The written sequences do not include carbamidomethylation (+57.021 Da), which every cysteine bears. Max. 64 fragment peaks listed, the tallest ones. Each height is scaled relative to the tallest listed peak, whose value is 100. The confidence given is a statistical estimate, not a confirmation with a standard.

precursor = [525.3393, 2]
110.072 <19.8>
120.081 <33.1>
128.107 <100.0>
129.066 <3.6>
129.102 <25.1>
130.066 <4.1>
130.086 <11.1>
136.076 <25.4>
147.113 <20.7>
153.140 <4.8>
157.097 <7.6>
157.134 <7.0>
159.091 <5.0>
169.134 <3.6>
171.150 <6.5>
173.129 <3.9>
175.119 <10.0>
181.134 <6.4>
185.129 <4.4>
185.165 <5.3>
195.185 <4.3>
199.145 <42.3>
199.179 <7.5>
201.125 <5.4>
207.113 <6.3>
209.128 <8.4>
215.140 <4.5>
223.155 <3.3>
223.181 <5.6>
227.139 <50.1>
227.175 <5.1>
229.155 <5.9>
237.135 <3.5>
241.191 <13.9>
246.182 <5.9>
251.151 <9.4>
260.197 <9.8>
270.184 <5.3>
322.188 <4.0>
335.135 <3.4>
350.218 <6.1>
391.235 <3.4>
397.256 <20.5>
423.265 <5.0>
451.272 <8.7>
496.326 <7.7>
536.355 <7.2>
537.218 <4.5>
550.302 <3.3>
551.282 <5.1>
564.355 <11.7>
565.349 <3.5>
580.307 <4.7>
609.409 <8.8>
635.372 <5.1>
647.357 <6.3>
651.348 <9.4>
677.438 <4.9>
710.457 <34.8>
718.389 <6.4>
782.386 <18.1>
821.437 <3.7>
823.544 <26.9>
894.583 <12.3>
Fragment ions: y1 +K at 147.113, y2 +L at 260.197, y3 +H at 397.256, y4 +V at 496.326, y5 +L at 609.409, y6 +T at 710.457, y7 +I at 823.544, y8 +A at 894.583, b2 +(ac)-LA at 227.139, y1-18 at 129.102, y1-17 at 130.086, b2-18 at 209.128, b4-18 at 423.265, a1 at 128.107, a2 at 199.145, internal AI-28 at 157.134, internal AI at 185.129, internal IT at 215.140, internal HL-28 at 223.155, internal VH at 237.135, internal HL at 251.151, internal LVH at 350.218, imm(H) at 110.072
ID: (ac)-LAITLVHLK
Est. probability: 85%
PTMs: acetylation on the N-terminus
Calculated mass: 1048.6645 Da
Source protein: Clathrin heavy chain (100233163, B7XFU6)
Protein positions: 1233-1241
Measured neutral mass: 1048.664 Da

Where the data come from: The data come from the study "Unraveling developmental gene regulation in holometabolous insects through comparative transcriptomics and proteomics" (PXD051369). The sample analysed here came from Bombyx mori. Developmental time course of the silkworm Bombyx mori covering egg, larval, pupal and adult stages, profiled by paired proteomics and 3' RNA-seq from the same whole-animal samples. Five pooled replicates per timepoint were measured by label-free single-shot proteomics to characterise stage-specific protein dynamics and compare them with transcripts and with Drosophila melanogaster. Conditions of this sample: material: whole animal; time: egg, freshly laid (white); stage: egg. The sample was digested using trypsin. Acquisition: HCD on Orbitrap Exploris 480.